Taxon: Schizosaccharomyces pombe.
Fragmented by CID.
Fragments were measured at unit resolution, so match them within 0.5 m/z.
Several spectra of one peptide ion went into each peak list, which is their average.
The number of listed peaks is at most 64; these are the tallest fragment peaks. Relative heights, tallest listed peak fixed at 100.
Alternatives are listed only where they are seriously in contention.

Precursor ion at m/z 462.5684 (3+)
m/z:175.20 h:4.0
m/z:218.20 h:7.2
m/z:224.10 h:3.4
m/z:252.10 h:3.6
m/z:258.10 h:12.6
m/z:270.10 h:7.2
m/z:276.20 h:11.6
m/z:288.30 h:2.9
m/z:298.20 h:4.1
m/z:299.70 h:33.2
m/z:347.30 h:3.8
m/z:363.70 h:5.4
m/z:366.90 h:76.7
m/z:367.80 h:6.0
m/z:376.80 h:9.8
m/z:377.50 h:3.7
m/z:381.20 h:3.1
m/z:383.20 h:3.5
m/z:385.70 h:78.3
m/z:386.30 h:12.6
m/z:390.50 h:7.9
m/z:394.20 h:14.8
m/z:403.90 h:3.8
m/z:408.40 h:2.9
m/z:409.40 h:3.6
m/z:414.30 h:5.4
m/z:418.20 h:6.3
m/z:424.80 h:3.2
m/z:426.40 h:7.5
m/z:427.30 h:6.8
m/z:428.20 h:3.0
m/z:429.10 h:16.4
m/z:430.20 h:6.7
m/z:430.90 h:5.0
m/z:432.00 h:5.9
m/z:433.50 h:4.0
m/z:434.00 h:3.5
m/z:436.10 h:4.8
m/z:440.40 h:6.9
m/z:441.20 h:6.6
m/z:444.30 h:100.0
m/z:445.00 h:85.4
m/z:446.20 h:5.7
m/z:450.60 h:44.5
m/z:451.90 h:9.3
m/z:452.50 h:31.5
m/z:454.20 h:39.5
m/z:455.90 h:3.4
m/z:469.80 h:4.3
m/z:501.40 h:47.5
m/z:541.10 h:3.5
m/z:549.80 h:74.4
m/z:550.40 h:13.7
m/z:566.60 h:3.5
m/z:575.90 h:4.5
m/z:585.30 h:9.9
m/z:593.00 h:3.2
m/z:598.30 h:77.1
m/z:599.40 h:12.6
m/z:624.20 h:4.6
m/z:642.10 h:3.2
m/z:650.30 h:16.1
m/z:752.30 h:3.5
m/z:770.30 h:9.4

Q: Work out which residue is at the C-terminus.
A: Lysine, i.e. K.

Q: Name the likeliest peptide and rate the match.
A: ESAPSSTKPAPDAK
P(correct): 99%

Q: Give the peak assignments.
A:
  218.20 y2
  598.30 y6
  549.80 y11 2+
  366.90 y11 3+
  454.20 b5-H2O
  770.30 b8-H2O
  385.70 b8-H2O 2+
  299.70 y6 2+ or y9-H2O 3+
  501.40 y5 or y10 2+
  599.40 y6 isotope

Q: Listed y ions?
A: y2, y6 and y11.

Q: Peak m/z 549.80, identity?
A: m/z 549.80 is identified as y11 2+, representing the last 11 residues (PSSTKPAPDAK), charge 2+.